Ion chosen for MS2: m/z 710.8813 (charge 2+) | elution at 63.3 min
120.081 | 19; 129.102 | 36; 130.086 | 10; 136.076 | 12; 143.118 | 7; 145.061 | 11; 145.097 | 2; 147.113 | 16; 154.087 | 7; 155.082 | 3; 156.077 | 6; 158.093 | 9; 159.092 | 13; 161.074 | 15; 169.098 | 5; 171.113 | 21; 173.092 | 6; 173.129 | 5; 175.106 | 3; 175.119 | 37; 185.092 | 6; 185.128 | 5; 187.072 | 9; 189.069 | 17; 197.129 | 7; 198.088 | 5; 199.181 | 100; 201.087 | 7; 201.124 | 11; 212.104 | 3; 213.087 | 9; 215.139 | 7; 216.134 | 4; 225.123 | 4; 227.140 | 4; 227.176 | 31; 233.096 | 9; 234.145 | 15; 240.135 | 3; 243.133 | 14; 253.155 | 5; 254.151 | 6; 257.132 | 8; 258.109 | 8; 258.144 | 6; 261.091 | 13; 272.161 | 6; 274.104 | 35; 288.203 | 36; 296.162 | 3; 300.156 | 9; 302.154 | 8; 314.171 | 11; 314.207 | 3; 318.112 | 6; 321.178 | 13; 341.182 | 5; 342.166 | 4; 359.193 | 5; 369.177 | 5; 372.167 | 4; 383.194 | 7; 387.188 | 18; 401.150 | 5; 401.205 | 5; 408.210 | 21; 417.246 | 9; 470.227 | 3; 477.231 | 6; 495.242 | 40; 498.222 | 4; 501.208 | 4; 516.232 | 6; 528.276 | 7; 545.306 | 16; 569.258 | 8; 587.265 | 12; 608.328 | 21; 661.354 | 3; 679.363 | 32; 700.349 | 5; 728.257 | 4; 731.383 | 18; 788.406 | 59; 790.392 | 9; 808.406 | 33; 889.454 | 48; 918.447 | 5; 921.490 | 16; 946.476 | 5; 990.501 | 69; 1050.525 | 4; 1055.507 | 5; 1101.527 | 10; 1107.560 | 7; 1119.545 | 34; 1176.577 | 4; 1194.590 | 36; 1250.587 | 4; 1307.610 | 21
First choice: LLSGEIEALSSSSK, probability 99%
Formula: C60H105N15O24
Precursor mass error: +1.7 ppm
Share of listed intensity explained: 42%
Cleavages seen: 12 of 13
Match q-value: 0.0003
Protein: Methyl-accepting chemotaxis protein (TDE_0181, Q73RB0)
Location: 560-573
Observed mass: 1419.748 Da
Stretches of unproven order: none
Ions assigned:
| m/z | ion |
|---|---|
| 129.10 | y1-H2O |
| 130.09 | y1-NH3 |
| 147.11 | y1 |
| 199.18 | a2 |
| 216.13 | y2-H2O |
| 227.18 | b2 |
| 234.15 | y2 |
| 240.14 | internal LSG-H2O |
| 254.15 | internal ALS-H2O |
| 258.14 | internal LSG |
| 272.16 | internal ALS |
| 274.10 | internal SGE |
| 296.16 | internal IEA-H2O |
| 300.16 | internal GEI |
| 314.17 | internal IEA |
| 314.21 | b3 |
| 321.18 | y3 |
| 359.19 | internal ALSS |
| 387.19 | internal LSGE |
| 401.21 | internal EALS |
| 408.21 | y4 |
| 477.23 | y5-H2O |
| 495.24 | y5 |
| 608.33 | y6 |
| 661.35 | y7-H2O |
| 679.36 | y7 |
| 790.39 | y8-H2O |
| 808.41 | y8 |
| 921.49 | y9 |
| 1050.53 | y10 |
| 1107.56 | y11 |
| 1176.58 | y12-H2O |
| 1194.59 | y12 |
Looks chimeric with: LGMETTGWQEIR, 2+, precursor 710.85. Ions: b2 171.11, y1 175.12, y2 288.20, b3 302.15, y3 417.25, y4 545.31, y5 731.38, y6 788.41, y7 889.45, y8 990.50, y9 1119.55, y10 1250.59, y11 1307.61

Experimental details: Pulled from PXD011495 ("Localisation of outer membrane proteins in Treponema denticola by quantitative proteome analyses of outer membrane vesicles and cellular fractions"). Taxonomy: Treponema denticola ATCC 35405. Sample conditions: strain: ATCC 35405. Proteins were proteolysed with trypsin. Acquired on Q Exactive with HCD.